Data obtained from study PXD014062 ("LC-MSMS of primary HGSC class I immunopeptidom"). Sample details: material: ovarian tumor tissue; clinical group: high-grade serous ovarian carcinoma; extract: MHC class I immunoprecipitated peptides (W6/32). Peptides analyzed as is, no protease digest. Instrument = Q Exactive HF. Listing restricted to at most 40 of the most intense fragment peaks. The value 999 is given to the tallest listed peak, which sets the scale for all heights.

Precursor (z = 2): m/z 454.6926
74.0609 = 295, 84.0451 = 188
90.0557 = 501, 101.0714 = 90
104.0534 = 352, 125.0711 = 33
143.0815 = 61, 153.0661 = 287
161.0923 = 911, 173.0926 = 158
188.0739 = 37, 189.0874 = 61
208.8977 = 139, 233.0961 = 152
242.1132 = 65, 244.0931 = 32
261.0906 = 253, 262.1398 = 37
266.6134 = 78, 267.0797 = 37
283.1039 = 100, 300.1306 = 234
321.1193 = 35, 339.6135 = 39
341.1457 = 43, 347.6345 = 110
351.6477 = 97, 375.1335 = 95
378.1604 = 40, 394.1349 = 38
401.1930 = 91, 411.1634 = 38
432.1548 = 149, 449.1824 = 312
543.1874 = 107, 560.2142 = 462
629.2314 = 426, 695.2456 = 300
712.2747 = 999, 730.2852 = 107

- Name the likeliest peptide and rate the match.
  - MENGQSTAA (secure, 99%)

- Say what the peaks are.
  * 74.06 = imm T
* 84.05 = imm E-H2O
* 90.06 = y1+
* 101.07 = imm Q
* 104.05 = imm M
* 143.08 = y2-H2O+
* 161.09 = y2+
* 173.09 = int(TA)
* 189.09 = int(ST)
* 233.10 = a2+
* 244.09 = int(EN)
* 261.09 = b2+
* 262.14 = y3+
* 300.13 = int(NGQ)
* 375.13 = b3+
* 432.15 = b4+
* 543.19 = b5-NH3+
* 560.21 = b5+
* 629.23 = b6-H2O+
* 730.29 = b7-H2O+

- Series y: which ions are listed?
  y1, y2 and y3.